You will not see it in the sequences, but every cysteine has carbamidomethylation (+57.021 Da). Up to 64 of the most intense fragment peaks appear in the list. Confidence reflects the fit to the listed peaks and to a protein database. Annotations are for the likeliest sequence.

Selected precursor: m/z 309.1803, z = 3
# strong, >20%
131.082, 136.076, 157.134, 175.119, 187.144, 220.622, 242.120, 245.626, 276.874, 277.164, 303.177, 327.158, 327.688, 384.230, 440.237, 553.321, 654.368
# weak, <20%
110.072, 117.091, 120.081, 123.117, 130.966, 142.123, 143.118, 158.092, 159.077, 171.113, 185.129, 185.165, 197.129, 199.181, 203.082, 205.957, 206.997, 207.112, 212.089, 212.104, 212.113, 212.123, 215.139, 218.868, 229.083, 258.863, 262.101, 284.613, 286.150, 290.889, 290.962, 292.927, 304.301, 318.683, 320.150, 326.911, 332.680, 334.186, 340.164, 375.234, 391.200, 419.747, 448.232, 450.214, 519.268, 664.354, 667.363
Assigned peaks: 175.119 is y1 +R, 303.177 is y2 +Q, 440.237 is y3 +H, 220.622 is y3(2+), 553.321 is y4 +I, 277.164 is y4(2+), 654.368 is y5 +T, 327.688 is y5(2+), 384.230 is y6(2+) +L, 419.747 is y7(2+) +A, 159.077 is b2 +SA, 158.092 is y1-NH3, 286.150 is y2-NH3, 318.683 is y5-H2O(2+), 131.082 is a2, 157.134 is internal AL-CO, 185.129 is internal AL, 187.144 is internal LT-CO, 197.129 is internal LT-H2O, 215.139 is internal LT, 110.072 is immonium H
Likeliest peptide: SALTIHQR
Probability: 80%
Alternatives: SALTLHQR (20%)

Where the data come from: Source species: Homo sapiens. The sample: strain: U2OS; material: cells; method: Q Exactive HF; fraction: F4. Digested with trypsin. Tandem mass spectra were obtained by HCD.